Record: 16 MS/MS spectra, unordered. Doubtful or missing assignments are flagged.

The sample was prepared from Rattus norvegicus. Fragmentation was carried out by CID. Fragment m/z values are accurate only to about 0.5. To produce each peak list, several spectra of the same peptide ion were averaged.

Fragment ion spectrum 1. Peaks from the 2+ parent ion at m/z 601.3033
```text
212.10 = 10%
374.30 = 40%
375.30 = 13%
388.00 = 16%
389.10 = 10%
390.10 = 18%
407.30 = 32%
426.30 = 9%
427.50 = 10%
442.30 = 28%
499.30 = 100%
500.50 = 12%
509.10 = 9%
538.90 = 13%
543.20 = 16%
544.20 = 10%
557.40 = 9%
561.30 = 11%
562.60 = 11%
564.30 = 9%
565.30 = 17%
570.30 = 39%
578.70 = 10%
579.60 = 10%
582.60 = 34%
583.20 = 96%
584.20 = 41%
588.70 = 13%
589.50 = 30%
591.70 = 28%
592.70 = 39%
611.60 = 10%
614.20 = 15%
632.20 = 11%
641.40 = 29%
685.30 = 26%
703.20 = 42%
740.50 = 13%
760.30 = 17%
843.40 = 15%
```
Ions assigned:
m/z 442.30: y4+
m/z 499.30: y5+ +G
m/z 570.30: y6+ +A
m/z 641.40: y7+ +A
m/z 740.50: y8+ +V
m/z 843.40: y9+ +C
m/z 561.30: b6+
m/z 632.20: b7+ +A
m/z 703.20: b8+ +A
m/z 760.30: b9+ +G
m/z 543.20: b6-H2O+
m/z 614.20: b7-H2O+
m/z 685.30: b8-H2O+
m/z 592.70: precursor-H2O++
Peptide call: SEAACVAAGPGIR [99%]

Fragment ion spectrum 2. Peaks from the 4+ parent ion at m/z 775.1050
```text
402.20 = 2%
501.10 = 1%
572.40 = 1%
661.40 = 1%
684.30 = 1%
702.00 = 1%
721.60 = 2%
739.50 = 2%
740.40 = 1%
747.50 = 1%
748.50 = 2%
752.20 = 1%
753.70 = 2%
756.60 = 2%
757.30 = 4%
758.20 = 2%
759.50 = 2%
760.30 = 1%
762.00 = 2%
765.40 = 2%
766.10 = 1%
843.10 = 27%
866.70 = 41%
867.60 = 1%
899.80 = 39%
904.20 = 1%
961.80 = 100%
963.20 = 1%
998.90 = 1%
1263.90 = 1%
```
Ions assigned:
m/z 866.70: y23+++
m/z 899.80: y24+++ +V
m/z 961.80: y25+++ +W
m/z 402.20: b3+ +SQW
m/z 759.50: b14-H2O++
m/z 843.10: b8+ or y22+++
Peptide call: SQWVAPSSVVLHDEGQNEDDVEKDEER [90%]

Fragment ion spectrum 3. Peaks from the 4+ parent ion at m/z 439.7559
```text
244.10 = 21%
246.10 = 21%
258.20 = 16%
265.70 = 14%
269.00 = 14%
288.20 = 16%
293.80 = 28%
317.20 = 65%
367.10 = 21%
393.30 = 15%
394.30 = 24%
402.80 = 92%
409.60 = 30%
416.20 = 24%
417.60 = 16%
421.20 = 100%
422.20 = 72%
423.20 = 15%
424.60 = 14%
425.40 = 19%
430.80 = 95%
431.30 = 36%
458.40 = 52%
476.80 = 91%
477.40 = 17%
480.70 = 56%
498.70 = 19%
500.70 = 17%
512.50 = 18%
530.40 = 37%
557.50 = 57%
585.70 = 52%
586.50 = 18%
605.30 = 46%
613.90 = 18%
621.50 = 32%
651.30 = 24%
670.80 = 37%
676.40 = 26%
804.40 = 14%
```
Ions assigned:
m/z 246.10: y2+ +AR
m/z 317.20: y3+ +A
m/z 416.20: y4+ +V
m/z 530.40: y5+ +N
m/z 265.70: y5++
m/z 476.80: y9++
m/z 512.50: y10++ +A
m/z 585.70: y11++ +F
m/z 621.50: y12++ +A
m/z 258.20: b4++
m/z 293.80: b5++ +A
m/z 367.10: b6++ +F
m/z 804.40: b7+ +A
m/z 402.80: b7++
m/z 500.70: b9++ +PV
m/z 557.50: b10++ +L
m/z 613.90: b11++ +L
m/z 670.80: b12++ +N
Peptide call: RNPFAFAPVLLNVAAR [99%]

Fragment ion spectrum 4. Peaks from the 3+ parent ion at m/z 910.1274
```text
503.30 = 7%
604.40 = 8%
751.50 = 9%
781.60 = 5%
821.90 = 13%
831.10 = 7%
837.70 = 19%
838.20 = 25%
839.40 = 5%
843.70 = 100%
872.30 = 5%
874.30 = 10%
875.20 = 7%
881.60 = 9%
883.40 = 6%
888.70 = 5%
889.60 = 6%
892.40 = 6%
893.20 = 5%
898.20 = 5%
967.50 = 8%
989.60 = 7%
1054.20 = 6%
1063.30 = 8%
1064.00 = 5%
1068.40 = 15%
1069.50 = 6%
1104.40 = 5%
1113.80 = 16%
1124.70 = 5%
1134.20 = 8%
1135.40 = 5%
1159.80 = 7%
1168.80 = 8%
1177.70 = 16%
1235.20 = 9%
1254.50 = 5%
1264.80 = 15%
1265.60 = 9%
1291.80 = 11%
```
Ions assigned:
m/z 503.30: y5+
m/z 604.40: y6+ +T
m/z 751.50: y7+ +F
m/z 838.20: y8+ +S
m/z 967.50: y9+ +E
m/z 1068.40: y10+ +T
m/z 1254.50: y12+ +SV
m/z 1159.80: y22++
m/z 1264.80: y24++ +PL
m/z 843.70: y24+++
m/z 831.10: b16++
m/z 881.60: b17++ +T
m/z 989.60: b19++ +ES
m/z 1063.30: b20++ +F
m/z 1113.80: b21++ +T
m/z 1177.70: b23++ +GA
m/z 1235.20: b24++ +D
m/z 1291.80: b25++ +L
m/z 821.90: b16-H2O++
m/z 1054.20: b20-H2O++
m/z 1069.50: y10+ M+1
Peptide call: SLPLADDVDLQHVASVTESFTGADLK [99%]

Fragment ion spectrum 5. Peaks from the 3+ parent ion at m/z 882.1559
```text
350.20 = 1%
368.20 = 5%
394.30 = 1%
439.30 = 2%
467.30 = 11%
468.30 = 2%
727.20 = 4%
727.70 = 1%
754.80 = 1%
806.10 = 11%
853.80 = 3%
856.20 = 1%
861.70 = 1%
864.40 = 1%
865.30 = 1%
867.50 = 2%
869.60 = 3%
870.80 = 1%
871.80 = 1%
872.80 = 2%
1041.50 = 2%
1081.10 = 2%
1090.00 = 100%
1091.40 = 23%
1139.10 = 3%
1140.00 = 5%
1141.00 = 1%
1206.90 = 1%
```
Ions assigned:
m/z 1090.00: y20++
m/z 1139.10: y21++ +V
m/z 368.20: b3+ +TEH
m/z 467.30: b4+ +V
m/z 439.30: a4+
m/z 468.30: b4+ M+1
Peptide call: TEHVPPYDVVPSMRPIILVGPSLK [90%]

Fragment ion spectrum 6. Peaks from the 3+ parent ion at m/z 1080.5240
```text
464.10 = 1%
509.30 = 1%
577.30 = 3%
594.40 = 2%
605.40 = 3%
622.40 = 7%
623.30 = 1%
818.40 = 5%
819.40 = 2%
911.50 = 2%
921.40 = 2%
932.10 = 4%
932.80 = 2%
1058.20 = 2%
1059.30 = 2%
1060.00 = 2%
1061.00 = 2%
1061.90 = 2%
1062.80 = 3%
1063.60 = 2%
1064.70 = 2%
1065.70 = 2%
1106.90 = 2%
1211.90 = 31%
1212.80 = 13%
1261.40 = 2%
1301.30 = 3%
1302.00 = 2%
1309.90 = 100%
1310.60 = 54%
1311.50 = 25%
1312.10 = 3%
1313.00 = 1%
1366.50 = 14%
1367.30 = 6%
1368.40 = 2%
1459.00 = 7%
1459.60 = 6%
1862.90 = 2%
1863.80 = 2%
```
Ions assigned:
m/z 921.40: y7+
m/z 1862.90: y16+
m/z 932.10: y16++
m/z 1106.90: y19++ +SYV
m/z 1211.90: y21++ +PL
m/z 1261.40: y22++ +V
m/z 1309.90: y23++ +P
m/z 1366.50: y24++ +L
m/z 911.50: y24+++
m/z 1459.00: y26++ +GQ
m/z 622.40: b5+
m/z 818.40: b7+ +PV
m/z 605.40: b5-NH3+
m/z 623.30: b5+ M+1
m/z 819.40: b7+ M+1
m/z 1863.80: y16+ M+1
Peptide call: YC(cam)GQLPVPLSYVPVVMGELTDHMTFTER [90%]

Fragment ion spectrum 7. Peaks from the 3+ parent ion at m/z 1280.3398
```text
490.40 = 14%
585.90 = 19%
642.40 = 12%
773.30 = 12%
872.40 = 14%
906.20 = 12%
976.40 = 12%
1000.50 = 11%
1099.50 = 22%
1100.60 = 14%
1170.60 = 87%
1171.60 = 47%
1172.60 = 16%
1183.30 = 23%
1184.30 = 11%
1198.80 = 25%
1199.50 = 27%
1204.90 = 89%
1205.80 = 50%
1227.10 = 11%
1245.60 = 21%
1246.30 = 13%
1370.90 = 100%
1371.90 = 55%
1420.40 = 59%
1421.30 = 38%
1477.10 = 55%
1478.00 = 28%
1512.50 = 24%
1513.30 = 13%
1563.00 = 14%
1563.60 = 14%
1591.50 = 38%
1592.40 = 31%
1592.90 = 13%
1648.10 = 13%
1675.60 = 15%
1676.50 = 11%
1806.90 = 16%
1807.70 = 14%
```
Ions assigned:
m/z 490.40: y4+
m/z 976.40: y9+
m/z 1170.60: y11+ +PP
m/z 585.90: y11++
m/z 642.40: y12++ +L
m/z 906.20: y17++
m/z 1183.30: y22++
m/z 1370.90: y25++ +PYD
m/z 1420.40: y26++ +V
m/z 1477.10: y27++ +I
m/z 1512.50: y28++ +A
m/z 1563.00: y29++ +T
m/z 1591.50: y30++ +G
m/z 1648.10: y31++ +L
m/z 1806.90: y34++ +PGY
m/z 1204.90: y34+++
m/z 1000.50: b10+
m/z 1099.50: b11+ +V
m/z 1675.60: b32++
m/z 773.30: y7-H2O+
m/z 1100.60: b11+ M+1
m/z 1171.60: y11+ M+1
Peptide call: VKPGYLGTAIVPYDVQVIDEQGNVLPPGKEGDMALR [90%]

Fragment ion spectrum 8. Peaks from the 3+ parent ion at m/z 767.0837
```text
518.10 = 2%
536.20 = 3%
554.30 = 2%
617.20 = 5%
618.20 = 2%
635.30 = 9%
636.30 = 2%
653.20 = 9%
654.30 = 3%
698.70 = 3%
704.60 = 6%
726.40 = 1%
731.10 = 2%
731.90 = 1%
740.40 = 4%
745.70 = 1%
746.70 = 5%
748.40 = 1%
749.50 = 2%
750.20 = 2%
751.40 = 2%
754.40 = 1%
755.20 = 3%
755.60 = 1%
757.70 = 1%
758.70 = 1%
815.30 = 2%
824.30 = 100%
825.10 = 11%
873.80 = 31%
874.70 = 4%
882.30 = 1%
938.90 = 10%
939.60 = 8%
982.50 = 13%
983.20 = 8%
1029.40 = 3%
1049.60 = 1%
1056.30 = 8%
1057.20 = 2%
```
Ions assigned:
m/z 824.30: y14++
m/z 873.80: y15++ +V
m/z 938.90: y16++ +M
m/z 982.50: y17++ +S
m/z 1056.30: y18++ +F
m/z 704.60: y18+++
m/z 554.30: b5+
m/z 653.20: b6+ +V
m/z 750.20: b7+ +P
m/z 635.30: b6-H2O+
m/z 636.30: b6-H2O+ M+1
m/z 654.30: b6+ M+1
Peptide call: TSFSMVPPLQQELDKLPQLK [90%]

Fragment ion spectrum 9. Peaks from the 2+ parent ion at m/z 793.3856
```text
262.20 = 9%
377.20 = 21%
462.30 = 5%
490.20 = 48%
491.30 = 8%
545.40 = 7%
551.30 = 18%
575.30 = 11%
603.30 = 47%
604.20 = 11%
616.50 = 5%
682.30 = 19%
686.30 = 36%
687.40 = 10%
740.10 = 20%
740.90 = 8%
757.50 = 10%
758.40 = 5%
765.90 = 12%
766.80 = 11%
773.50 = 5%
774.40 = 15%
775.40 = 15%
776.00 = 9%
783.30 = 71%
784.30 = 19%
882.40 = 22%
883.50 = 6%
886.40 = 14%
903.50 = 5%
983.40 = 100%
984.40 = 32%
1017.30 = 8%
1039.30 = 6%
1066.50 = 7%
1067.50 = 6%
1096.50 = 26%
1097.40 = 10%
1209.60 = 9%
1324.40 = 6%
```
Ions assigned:
m/z 262.20: y2+ +SR
m/z 551.30: y5+ +SSD
m/z 682.30: y6+ +M
m/z 783.30: y7+ +T
m/z 882.40: y8+ +V
m/z 983.40: y9+ +T
m/z 1096.50: y10+ +I
m/z 490.20: b4+
m/z 603.30: b5+ +I
m/z 686.30: b6-H2O+
m/z 886.40: b8-H2O+
m/z 462.30: a4+
m/z 575.30: a5+
m/z 377.20: y3+ or b3+
m/z 1209.60: y11+ or b11+
m/z 491.30: b4+ M+1
m/z 604.20: b5+ M+1
m/z 883.50: y8+ M+1
m/z 984.40: y9+ M+1
m/z 1097.40: y10+ M+1
Peptide call: Q(pyro)HQLITVTMSSDSR [99%]

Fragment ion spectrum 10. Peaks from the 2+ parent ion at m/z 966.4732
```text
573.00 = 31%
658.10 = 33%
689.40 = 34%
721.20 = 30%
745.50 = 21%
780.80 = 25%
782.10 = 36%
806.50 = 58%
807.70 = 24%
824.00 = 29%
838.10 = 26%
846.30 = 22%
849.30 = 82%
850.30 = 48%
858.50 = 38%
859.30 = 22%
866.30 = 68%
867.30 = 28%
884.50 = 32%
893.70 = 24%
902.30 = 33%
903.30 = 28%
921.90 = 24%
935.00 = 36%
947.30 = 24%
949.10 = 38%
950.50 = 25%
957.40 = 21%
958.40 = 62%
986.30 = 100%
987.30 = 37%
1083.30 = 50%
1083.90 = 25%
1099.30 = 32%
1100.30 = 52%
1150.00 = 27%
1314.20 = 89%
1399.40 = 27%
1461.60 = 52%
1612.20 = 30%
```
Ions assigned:
m/z 689.40: y6+
m/z 849.30: y7+ +C(cam)
m/z 986.30: y8+ +H
m/z 1099.30: y9+ +I
m/z 658.10: y11++ +SQ
m/z 1461.60: y12+ +F
m/z 780.80: y13++ +V
m/z 838.10: y14++ +N
m/z 866.30: y15++ +G
m/z 1083.30: b10+
m/z 1399.40: b12+ +C(cam)R
m/z 806.50: b14++ +PD
m/z 957.40: precursor-H2O++
m/z 850.30: y7+ M+1
m/z 987.30: y8+ M+1
Peptide call: SLGNVFSQIHC(cam)RPDSSK [99%]

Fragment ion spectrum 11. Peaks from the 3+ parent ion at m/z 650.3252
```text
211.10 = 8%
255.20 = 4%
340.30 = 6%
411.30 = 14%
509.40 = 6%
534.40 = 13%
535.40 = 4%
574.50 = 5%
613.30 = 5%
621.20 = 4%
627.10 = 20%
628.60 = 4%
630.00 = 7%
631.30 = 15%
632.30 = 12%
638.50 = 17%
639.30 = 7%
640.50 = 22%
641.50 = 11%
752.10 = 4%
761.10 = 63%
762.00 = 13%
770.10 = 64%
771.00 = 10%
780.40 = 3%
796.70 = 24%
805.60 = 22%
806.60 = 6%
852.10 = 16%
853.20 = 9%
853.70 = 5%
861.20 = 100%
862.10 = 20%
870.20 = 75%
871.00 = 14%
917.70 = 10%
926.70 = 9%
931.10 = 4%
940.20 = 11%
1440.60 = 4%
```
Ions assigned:
m/z 509.40: y4+
m/z 255.20: y4++
m/z 780.40: y7+ +VGD
m/z 770.10: y15++
m/z 805.60: y16++ +A
m/z 870.20: y17++ +E
m/z 926.70: y18++ +L
m/z 211.10: b2+ +PL
m/z 340.30: b3+ +E
m/z 411.30: b4+ +A
m/z 1440.60: b15+
m/z 853.70: b17++ +HK
m/z 640.50: y12-H2O++
m/z 761.10: y15-H2O++
m/z 861.20: y17-H2O++
m/z 917.70: y18-H2O++
m/z 796.70: y16-H2O++ or y16-NH3++
Peptide call: PLEAPGSATTEDVGDHKPK [90%]

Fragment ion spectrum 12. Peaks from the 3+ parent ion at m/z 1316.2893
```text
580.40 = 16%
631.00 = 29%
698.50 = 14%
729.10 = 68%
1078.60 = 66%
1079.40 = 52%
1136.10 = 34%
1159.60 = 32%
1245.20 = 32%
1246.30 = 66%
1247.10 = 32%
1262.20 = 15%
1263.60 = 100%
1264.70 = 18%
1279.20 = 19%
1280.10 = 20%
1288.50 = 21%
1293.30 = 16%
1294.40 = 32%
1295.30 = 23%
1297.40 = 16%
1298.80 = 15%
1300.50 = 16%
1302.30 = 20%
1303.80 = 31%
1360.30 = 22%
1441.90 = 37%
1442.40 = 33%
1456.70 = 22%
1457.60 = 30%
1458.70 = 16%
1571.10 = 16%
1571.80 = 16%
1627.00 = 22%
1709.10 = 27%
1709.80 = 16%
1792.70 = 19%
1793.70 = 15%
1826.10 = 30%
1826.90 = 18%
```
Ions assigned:
m/z 698.50: y7+
m/z 1159.60: y11+
m/z 580.40: y11++
m/z 631.00: y12++ +T
m/z 1456.70: y14+ +PV
m/z 729.10: y14++
m/z 1078.60: y20++
m/z 1571.10: y28++
m/z 1457.60: b12+
m/z 1246.30: b21++
m/z 1294.40: b22++ +P
m/z 1458.70: b12+ M+1
Peptide call: SPISFFQC(cam)VYLDGYNGYGFQFPVTPVQHPGENPGK [60%]

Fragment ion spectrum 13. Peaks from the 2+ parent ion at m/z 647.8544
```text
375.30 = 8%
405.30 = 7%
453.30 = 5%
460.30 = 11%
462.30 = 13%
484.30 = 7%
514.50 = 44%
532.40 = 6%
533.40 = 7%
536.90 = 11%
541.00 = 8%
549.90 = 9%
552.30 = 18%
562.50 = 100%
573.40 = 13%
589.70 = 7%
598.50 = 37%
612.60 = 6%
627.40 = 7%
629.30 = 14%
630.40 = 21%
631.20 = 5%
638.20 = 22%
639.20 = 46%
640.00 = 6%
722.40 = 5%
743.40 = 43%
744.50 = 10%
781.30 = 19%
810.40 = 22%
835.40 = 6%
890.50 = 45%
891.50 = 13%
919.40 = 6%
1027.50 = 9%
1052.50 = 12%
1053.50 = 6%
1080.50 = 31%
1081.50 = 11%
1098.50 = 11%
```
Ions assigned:
m/z 460.30: y4+
m/z 573.40: y5+ +L
m/z 743.40: y7+ +VA
m/z 890.50: y8+ +F
m/z 1027.50: y9+ +H
m/z 514.50: y9++
m/z 1098.50: y10+ +A
m/z 549.90: y10++
m/z 598.50: y11++ +P
m/z 405.30: b4+
m/z 552.30: b5+ +F
m/z 722.40: b7+ +VA
m/z 835.40: b8+ +L
m/z 627.40: y6-NH3+
m/z 639.20: precursor-H2O++
m/z 744.50: y7+ M+1
m/z 891.50: y8+ M+1
Peptide call: VPAHFVALNGNR [99%]

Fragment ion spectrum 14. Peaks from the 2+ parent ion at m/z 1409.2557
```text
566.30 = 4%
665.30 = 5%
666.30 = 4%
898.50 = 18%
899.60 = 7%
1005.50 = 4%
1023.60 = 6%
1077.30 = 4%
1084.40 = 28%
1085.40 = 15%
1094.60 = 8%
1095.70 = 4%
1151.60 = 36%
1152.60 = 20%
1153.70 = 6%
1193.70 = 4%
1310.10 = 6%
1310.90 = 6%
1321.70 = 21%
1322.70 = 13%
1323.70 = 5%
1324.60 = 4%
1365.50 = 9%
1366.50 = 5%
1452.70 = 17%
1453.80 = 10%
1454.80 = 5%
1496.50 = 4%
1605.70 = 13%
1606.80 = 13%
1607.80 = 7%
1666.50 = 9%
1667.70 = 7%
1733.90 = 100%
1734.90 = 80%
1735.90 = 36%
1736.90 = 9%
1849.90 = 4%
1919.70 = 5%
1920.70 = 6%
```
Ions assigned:
m/z 898.50: y9+
m/z 1094.60: y11+ +PV
m/z 1151.60: y12+ +G
m/z 1321.70: y14+ +GI
m/z 1452.70: y15+ +M
m/z 1733.90: y18+ +PAI
m/z 1310.10: y26++
m/z 566.30: b5+
m/z 665.30: b6+ +V
m/z 1084.40: b10+
m/z 1365.50: b13+ +PAI
m/z 1496.50: b14+ +M
m/z 1666.50: b16+ +GI
m/z 1919.70: b19+ +GPV
m/z 899.60: y9+ M+1
m/z 1085.40: b10+ M+1
m/z 1095.70: y11+ M+1
m/z 1152.60: y12+ M+1
m/z 1322.70: y14+ M+1
m/z 1366.50: b13+ M+1
m/z 1453.80: y15+ M+1
m/z 1667.70: b16+ M+1
m/z 1734.90: y18+ M+1
m/z 1920.70: b19+ M+1
Peptide call: VVGYFVSGC(cam)DPAIMGIGPVPAITGALKK [90%]

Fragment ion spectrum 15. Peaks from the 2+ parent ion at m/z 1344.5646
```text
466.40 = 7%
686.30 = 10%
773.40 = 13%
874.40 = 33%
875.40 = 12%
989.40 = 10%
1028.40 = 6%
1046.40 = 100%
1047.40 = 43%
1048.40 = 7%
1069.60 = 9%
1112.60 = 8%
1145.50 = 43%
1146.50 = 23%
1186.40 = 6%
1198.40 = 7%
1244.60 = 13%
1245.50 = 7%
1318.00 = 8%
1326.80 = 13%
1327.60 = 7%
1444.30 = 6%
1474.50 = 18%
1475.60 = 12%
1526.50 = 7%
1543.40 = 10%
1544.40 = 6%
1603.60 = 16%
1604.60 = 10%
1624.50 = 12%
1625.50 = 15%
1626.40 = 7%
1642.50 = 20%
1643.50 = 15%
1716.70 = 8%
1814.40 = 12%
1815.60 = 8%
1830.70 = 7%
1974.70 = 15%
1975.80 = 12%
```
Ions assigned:
m/z 466.40: y3+ +YQR
m/z 686.30: y5+ +GY
m/z 773.40: y6+ +S
m/z 874.40: y7+ +T
m/z 989.40: y8+ +D
m/z 1046.40: y9+ +G
m/z 1145.50: y10+ +V
m/z 1244.60: y11+ +V
m/z 1474.50: y13+ +DD
m/z 1603.60: y14+ +E
m/z 1716.70: y15+ +L
m/z 1830.70: y16+ +N
m/z 1974.70: y18+ +GS
m/z 1069.60: y19++ +Y
m/z 1198.40: y21++ +EE
m/z 1444.30: b12+
m/z 1543.40: b13+ +V
m/z 1642.50: b14+ +V
m/z 1814.40: b16+ +GD
m/z 1028.40: y9-H2O+
m/z 1526.50: b13-NH3+
m/z 1624.50: b14-H2O+
m/z 1625.50: b14-NH3+
m/z 1186.40: a10+
m/z 875.40: y7+ M+1
m/z 1047.40: y9+ M+1
m/z 1146.50: y10+ M+1
m/z 1245.50: y11+ M+1
m/z 1475.60: y13+ M+1
m/z 1544.40: b13+ M+1
m/z 1604.60: y14+ M+1
m/z 1626.40: b14-NH3+ M+1
m/z 1643.50: b14+ M+1
m/z 1815.60: b16+ M+1
m/z 1975.80: y18+ M+1
Peptide call: YEEEYGSNLEDDVVGDTSGYYQR [99%]

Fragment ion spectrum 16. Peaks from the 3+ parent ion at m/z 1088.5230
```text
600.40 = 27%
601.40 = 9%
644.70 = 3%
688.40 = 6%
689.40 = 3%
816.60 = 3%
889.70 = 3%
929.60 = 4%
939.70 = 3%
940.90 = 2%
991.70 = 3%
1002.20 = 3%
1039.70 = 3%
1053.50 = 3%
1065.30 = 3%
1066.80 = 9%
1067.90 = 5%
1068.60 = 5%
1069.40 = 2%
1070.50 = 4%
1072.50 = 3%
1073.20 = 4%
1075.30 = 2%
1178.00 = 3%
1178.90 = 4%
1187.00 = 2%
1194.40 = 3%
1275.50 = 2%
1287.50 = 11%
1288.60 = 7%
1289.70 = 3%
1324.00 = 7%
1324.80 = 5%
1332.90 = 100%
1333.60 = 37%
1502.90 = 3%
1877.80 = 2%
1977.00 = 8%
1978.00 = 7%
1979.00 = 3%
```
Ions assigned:
m/z 600.40: y5+
m/z 1053.50: y9+
m/z 1287.50: y11+ +PH
m/z 1178.00: y20++
m/z 1065.30: b8+
m/z 1194.40: b9+ +E
m/z 816.60: b13++
m/z 1877.80: b15+ +FV
m/z 939.70: b15++
m/z 1977.00: b16+ +V
m/z 1332.90: b22++
m/z 1502.90: b25++ +PGW
m/z 601.40: y5+ M+1
m/z 1288.60: y11+ M+1
m/z 1978.00: b16+ M+1
Peptide call: YEADEWDREPLQVFVVPHSHNDPGWLK [90%]